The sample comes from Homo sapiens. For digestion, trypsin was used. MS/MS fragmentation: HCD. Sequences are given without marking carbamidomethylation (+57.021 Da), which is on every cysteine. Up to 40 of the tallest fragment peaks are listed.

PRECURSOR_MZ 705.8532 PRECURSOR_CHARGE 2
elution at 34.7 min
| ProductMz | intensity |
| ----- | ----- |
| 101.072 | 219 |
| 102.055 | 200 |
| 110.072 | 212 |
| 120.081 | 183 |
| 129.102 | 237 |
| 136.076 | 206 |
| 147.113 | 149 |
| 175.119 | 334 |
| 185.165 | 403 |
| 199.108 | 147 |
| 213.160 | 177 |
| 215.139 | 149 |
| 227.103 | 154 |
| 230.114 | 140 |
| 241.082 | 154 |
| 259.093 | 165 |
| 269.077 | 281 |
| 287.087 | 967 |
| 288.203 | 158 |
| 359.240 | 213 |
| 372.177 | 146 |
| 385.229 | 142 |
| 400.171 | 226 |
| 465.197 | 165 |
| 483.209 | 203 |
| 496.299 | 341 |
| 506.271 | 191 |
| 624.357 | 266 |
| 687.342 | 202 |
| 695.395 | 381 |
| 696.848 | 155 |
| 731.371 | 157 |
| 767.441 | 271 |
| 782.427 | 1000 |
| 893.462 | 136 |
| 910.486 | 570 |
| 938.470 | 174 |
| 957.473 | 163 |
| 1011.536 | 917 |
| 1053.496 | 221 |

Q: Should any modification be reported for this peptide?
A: Yes, as follows: acetylation on the N-terminus.

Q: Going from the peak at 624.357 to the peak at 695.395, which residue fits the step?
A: It works out to 71.038, which fits alanine (A) (residue mass 71.037).

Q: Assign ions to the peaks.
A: 101.072 = immonium Q | 102.055 = immonium E | 110.072 = immonium H | 175.119 = y1 | 215.139 = internal IT | 230.114 = internal TQ | 259.093 = a2 | 269.077 = b2-H2O | 287.087 = b2 | 288.203 = y2 | 359.240 = y3 | 372.177 = a3 | 400.171 = b3 | 483.209 = b4-H2O | 496.299 = y4 | 506.271 = y9++ | 624.357 = y5 | 695.395 = y6 | 696.848 = prec-H2O++ | 782.427 = y7 | 893.462 = y8-NH3 | 910.486 = y8 | 1011.536 = y9

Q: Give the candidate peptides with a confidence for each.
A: (ac)-EDITQSAQHALR
Certainty: 99%

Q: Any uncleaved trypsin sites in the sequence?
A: Missed sites: 0.